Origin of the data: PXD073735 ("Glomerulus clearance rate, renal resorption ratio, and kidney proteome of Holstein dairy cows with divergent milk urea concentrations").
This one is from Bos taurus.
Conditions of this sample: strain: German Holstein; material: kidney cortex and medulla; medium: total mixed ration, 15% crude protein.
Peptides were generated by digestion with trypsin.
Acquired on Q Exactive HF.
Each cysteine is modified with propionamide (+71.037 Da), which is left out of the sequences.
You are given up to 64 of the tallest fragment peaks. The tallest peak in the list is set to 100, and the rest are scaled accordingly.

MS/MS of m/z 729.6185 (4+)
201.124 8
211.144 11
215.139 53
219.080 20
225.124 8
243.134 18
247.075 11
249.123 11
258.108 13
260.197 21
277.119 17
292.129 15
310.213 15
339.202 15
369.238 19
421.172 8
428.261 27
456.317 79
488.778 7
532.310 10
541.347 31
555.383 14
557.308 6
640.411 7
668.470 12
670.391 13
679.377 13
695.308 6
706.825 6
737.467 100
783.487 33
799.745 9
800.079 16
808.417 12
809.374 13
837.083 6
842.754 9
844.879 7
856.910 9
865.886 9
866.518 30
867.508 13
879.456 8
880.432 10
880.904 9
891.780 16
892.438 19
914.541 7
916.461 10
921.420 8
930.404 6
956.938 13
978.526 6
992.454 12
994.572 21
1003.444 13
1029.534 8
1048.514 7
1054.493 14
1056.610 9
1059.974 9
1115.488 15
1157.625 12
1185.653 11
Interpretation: ELFESDLDRIM(+15.99)EHVEAAMDLVPVLK (prob. 90%)
Precursor error: -0.3 ppm; Explained intensity: 35%; Taxon: Bos taurus; Residues the ladder does not order: E1-L2, S5-V14, M18-D19, P22-V23, L24-K25
Assigned peaks:
201.124 8 ?
211.144 11 ?
215.139 53 a2
219.080 20 ?
225.124 8 b2-H2O
243.134 18 b2
247.075 11 ?
249.123 11 ?
258.108 13 ?
260.197 21 y2
277.119 17 ?
292.129 15 ?
310.213 15 internal LVP
339.202 15 ?
369.238 19 ?
421.172 8 ?
428.261 27 ?
456.317 79 y4
488.778 7 ?
532.310 10 ?
541.347 31 ?
555.383 14 y5
557.308 6 ?
640.411 7 ?
668.470 12 y6
670.391 13 ?
679.377 13 ?
695.308 6 ?
706.825 6 ?
737.467 100 ?
783.487 33 ?
799.745 9 y21^3+
800.079 16 y21^3+ 13C
808.417 12 ?
809.374 13 ?
837.083 6 ?
842.754 9 y22^3+
844.879 7 ?
856.910 9 b14-H2O^2+
865.886 9 ?
866.518 30 ?
867.508 13 ?
879.456 8 ?
880.432 10 ?
880.904 9 ?
891.780 16 y23^3+
892.438 19 ?
914.541 7 y8
916.461 10 ?
921.420 8 b15-H2O^2+
930.404 6 ?
956.938 13 b16-H2O^2+
978.526 6 ?
992.454 12 b17-H2O^2+
994.572 21 ?
1003.444 13 ?
1029.534 8 ?
1048.514 7 ?
1054.493 14 ?
1056.610 9 y10
1059.974 9 ?
1115.488 15 b19-H2O^2+
1157.625 12 ?
1185.653 11 y11